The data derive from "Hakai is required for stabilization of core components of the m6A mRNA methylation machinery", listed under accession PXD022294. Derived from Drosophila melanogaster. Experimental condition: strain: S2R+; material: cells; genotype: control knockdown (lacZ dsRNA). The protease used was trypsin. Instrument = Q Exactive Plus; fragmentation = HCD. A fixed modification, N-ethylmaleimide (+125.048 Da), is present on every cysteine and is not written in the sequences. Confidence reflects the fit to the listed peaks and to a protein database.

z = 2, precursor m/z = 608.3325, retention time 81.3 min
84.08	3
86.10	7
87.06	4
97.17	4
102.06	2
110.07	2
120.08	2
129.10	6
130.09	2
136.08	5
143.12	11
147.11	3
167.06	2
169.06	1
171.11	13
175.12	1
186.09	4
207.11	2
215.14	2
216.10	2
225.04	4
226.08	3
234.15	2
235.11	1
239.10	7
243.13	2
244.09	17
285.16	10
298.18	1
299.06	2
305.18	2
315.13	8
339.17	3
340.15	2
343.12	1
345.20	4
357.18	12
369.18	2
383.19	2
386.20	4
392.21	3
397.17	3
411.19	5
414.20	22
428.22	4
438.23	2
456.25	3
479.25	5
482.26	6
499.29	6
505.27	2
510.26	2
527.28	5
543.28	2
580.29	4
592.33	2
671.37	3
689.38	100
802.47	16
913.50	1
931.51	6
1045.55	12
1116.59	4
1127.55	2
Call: VANEIPLSSASK - 0.99
Chemical formula: C52H90N14O19
Precursor error: -0.2 ppm
Share of listed intensity explained: 84%
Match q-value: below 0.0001
Species: Drosophila melanogaster
Observed mass: 1214.650 Da
Fragment matches: 84.08 is immonium K-NH3; 86.10 is immonium L/I; 87.06 is immonium N; 102.06 is immonium E; 129.10 is y1-H2O; 130.09 is y1-NH3; 143.12 is a2; 147.11 is y1; 171.11 is b2; 186.09 is AN internal; 215.14 is EI-CO internal; 216.10 is NE-CO internal; 226.08 is NE-H2O internal; 234.15 is y2; 243.13 is EI internal; 244.09 is NE internal; 285.16 is b3; 298.18 is PLS internal; 305.18 is y3; 315.13 is ANE internal; 339.17 is NEI-H2O internal; 345.20 is y7^2; 357.18 is NEI internal; 386.20 is a4; 392.21 is y4; 397.17 is b4-NH3; 414.20 is b4; 428.22 is ANEI internal; 456.25 is PLSSA internal; 479.25 is y5; 499.29 is a5; 510.26 is b5-NH3; 527.28 is b5; 543.28 is PLSSAS internal; 592.33 is y6; 671.37 is y7-H2O; 689.38 is y7; 802.47 is y8; 913.50 is y9-H2O; 931.51 is y9; 1045.55 is y10; 1116.59 is y11